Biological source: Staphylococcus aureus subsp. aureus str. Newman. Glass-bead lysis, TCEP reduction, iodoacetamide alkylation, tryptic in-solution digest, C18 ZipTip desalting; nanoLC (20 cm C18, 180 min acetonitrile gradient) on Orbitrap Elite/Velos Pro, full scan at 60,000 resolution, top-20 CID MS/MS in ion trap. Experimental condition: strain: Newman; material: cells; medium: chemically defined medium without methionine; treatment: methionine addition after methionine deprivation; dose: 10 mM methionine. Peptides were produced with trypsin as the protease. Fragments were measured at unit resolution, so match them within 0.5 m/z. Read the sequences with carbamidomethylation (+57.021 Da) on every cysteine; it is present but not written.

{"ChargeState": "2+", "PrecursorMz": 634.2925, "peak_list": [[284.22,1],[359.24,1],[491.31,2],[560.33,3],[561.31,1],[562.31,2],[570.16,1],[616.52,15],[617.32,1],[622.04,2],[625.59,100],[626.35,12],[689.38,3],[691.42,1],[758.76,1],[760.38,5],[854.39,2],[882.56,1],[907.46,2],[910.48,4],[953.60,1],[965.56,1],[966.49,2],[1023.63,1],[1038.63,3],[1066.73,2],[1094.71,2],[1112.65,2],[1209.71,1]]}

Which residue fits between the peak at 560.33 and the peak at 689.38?
With a residue mass of 129.04, glutamate (E) matches the gap of 129.05.

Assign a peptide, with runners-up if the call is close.
QTMFAEFEHK
Estimated confidence: firm, 99%

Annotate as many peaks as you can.
284.22 y2; 560.33 y4; 625.59 prec-H2O++; 689.38 y5; 760.38 y6; 907.46 y7; 966.49 b8-H2O; 1038.63 y8